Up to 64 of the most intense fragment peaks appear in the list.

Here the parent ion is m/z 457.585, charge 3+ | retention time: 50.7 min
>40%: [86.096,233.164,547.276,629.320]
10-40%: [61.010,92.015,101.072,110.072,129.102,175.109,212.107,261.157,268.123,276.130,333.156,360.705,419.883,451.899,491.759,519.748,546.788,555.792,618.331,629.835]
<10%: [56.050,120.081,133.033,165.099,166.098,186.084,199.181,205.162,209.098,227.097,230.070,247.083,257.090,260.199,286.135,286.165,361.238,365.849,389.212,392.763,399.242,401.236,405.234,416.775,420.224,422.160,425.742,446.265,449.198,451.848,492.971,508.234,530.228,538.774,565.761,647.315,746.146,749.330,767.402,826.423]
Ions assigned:
618.33	y5
826.42	y7
491.76	y9 2+
555.79	y10 2+
629.32	y11 2+
419.88	y11 3+
261.16	b2
389.21	b3
546.79	y10-H2O 2+
547.28	y10-NH3 2+
233.16	a2
451.90	precursor-NH3 3+
186.08	internal QG
276.13	internal FQ
86.10	imm(L/I)
110.07	imm(H)
120.08	imm(F)
Likeliest peptide: IFQGVAHGWTVR (highly likely, 90%)
Molecular formula: C64H95N19O15
Monoisotopic mass: 1369.7255 Da
Share of listed intensity explained: 58%
Bonds covered: 5 of 11
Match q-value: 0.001
Neutral mass: 1369.733 Da
Residues whose order the peaks leave open: G4-V5, A6-H7, G8-R12

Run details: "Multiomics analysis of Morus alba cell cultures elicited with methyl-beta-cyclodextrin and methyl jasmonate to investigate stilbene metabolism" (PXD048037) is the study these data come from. Taxonomy: Morus alba. Sample conditions: material: suspension culture cells; extract: total protein, phenol extraction, tryptic digest; treatment: control (unelicited); time: 72 h. The peptides come from proteins digested with trypsin. Instrument = 6550 iFunnel Q-TOF LC/MS; fragmentation = CID.